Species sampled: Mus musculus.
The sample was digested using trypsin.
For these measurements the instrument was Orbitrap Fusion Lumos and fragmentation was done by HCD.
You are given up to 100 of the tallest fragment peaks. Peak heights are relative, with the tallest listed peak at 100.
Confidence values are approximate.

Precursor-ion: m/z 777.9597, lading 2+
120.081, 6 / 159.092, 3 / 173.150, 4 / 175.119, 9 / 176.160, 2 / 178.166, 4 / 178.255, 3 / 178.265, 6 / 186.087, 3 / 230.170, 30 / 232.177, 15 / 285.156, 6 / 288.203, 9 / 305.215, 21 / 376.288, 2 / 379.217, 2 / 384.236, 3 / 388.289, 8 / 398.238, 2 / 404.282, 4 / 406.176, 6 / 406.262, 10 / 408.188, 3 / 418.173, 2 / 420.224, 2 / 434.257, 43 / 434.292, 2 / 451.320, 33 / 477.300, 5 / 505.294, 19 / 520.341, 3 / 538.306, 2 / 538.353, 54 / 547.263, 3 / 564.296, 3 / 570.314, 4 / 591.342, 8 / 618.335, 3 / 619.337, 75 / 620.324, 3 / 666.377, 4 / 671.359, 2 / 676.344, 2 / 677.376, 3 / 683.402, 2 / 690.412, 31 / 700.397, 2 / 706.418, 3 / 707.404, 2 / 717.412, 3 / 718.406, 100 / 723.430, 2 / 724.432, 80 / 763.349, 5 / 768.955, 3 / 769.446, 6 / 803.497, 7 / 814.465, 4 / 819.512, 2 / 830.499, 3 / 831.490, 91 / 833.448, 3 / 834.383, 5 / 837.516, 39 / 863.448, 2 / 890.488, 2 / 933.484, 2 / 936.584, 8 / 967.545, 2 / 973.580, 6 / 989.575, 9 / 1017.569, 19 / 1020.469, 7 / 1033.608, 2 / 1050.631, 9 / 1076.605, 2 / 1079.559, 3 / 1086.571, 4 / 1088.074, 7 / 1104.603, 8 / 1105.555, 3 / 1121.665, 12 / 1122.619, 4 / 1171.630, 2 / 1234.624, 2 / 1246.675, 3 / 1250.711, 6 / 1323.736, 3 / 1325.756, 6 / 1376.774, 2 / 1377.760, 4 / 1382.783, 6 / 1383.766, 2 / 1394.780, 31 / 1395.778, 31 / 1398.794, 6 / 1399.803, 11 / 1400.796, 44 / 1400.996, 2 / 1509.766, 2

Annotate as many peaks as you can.
451.320  y_1+ +K(tmtpro)
538.353  y_2+ +S
724.432  y_3+ +W
837.516  y_4+ +I
936.584  y_5+ +V
1050.631  y_6+ +N
1121.665  y_7+ +A
434.257  b_1+ +(tmtpro)-E
505.294  b_2+ +A
619.337  b_3+ +N
718.406  b_4+ +V
831.490  b_5+ +I
1017.569  b_6+ +W
1104.603  b_7+ +S
434.292  y_1-NH3+
520.341  y_2-H2O+
706.418  y_3-H2O+
707.404  y_3-NH3+
819.512  y_4-H2O+
1033.608  y_6-NH3+
700.397  b_4-H2O+
814.465  b_5-NH3+
406.262  a_1+
477.300  a_2+
591.342  a_3+
690.412  a_4+
803.497  a_5+
989.575  a_6+
1076.605  a_7+
768.955  p-H2O++
769.446  p-NH3++
186.087  internal AN
285.156  internal ANV
398.238  internal ANVI
159.092  imm W
305.215  intact tag

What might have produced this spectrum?
(tmtpro)-EANVIWSK(tmtpro) 0.99

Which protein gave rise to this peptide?
Titin (Ttn, A2ASS6), residues 13301 to 13308.

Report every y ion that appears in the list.
y1, y2, y3, y4, y5, y6 and y7.

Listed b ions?
b1, b2, b3, b4, b5, b6 and b7.